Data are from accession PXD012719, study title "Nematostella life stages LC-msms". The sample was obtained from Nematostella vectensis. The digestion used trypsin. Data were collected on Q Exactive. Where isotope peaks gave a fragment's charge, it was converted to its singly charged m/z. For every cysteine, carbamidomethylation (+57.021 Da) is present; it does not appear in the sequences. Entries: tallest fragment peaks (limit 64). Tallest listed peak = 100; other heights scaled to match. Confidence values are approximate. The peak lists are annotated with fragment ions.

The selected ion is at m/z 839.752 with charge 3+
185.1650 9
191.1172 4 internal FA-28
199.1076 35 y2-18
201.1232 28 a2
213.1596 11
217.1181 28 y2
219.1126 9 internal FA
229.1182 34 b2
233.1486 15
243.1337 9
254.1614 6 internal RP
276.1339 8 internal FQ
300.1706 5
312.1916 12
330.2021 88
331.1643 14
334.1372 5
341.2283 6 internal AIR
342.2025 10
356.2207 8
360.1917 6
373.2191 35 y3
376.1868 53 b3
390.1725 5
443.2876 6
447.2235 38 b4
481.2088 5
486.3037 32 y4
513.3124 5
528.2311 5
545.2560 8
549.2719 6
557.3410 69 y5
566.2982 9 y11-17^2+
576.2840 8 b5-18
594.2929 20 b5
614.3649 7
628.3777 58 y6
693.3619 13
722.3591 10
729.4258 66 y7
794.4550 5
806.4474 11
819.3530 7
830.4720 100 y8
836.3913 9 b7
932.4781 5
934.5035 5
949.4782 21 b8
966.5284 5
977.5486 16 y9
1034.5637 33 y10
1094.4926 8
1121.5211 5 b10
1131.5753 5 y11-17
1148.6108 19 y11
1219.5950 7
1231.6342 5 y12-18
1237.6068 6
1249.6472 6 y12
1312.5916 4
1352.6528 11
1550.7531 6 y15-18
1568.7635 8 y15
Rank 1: DLFAFQNLGDFTNGFTTAAIRPT 99%
Formula: C115H169N29O35
Explained intensity: 70%
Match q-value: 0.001
Protein's organism: Nematostella vectensis
Precursor neutral mass: 2516.234 Da
Termini: one end was not made by the enzyme